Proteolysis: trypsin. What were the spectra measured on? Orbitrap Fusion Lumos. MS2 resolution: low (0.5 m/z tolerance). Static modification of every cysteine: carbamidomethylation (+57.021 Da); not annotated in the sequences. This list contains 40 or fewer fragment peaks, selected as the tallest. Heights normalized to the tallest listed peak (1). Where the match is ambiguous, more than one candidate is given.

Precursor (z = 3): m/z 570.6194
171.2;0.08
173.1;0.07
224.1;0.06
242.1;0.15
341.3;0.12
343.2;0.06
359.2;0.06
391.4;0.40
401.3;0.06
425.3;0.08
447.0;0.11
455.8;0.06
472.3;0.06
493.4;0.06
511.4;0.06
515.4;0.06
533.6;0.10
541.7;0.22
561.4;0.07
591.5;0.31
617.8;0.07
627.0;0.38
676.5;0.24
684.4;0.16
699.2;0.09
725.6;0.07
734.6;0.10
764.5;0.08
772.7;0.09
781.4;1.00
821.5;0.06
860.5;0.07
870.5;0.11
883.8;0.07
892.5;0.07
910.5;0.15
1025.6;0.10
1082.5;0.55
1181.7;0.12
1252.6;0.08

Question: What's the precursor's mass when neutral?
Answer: Taking the proton mass 1.00728 off the m/z and then multiplying by 3 gives 1708.836 Da.

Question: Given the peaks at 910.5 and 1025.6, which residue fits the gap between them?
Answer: The peaks are 115.1 apart, matching aspartate (D) with residue mass 115.0.

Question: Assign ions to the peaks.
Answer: y3 +LHR (425.3), y6 +GSD (684.4), y7 +P (781.4), y7(2+) (391.4), y8 +E (910.5), y8(2+) (455.8), y9 +D (1025.6), y10 +G (1082.5), y10(2+) (541.7), y11 +V (1181.7), y11(2+) (591.5), y12 +A (1252.6), y12(2+) (627.0), y13(2+) +V (676.5), b4 (359.2), y7-NH3 (764.5), y8-H2O (892.5), y8-H2O(2+) (447.0), y12-H2O(2+) (617.8), b3-H2O (242.1), b4-H2O (341.3), b6-H2O (511.4)

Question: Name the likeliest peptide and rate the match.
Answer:
1. GTTVVAVGDEPGSDLHR (prob. 0.99)

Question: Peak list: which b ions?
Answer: b4.